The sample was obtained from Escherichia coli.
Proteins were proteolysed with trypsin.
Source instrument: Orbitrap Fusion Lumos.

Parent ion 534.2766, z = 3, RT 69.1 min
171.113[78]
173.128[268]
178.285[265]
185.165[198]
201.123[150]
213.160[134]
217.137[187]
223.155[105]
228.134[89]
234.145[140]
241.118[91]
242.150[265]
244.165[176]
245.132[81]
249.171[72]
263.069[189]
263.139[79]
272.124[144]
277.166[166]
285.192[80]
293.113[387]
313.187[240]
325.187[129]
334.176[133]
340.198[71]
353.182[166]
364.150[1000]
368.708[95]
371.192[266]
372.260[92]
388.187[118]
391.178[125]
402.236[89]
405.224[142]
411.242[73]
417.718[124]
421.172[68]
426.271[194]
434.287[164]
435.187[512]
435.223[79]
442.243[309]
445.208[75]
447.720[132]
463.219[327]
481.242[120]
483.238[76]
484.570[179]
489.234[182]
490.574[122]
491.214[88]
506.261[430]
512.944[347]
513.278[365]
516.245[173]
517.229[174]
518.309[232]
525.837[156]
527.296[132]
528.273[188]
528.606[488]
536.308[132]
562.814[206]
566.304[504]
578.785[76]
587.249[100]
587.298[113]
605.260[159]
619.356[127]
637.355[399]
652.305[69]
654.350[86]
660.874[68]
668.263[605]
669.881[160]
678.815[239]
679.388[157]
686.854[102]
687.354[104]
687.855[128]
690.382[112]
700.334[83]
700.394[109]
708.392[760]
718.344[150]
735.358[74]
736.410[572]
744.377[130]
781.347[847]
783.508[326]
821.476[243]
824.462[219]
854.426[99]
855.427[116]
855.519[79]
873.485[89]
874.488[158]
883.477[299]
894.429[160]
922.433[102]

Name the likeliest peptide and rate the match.
M[Oxidation]DTLAGIFGIGQHPK
Est. probability: 0.99

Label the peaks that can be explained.
244.165 → y2
566.304 → y5
679.388 → y6
340.198 → y6²⁺
736.410 → y7
368.708 → y7²⁺
883.477 → y8
442.243 → y8²⁺
527.296 → y10²⁺
562.814 → y11²⁺
619.356 → y12²⁺
669.881 → y13²⁺
263.069 → b2
605.260 → b6
718.344 → b7
922.433 → b9
660.874 → y13-H2O²⁺
587.249 → b6-H2O
654.350 → b7-CH4SO
700.334 → b7-H2O
512.944 → precursor-CH4SO³⁺
528.273 → precursor-H2O³⁺
528.606 → precursor-NH3³⁺
228.134 → int GIG
242.150 → int LAG
513.278 → precursor-CH4SO³⁺ 13C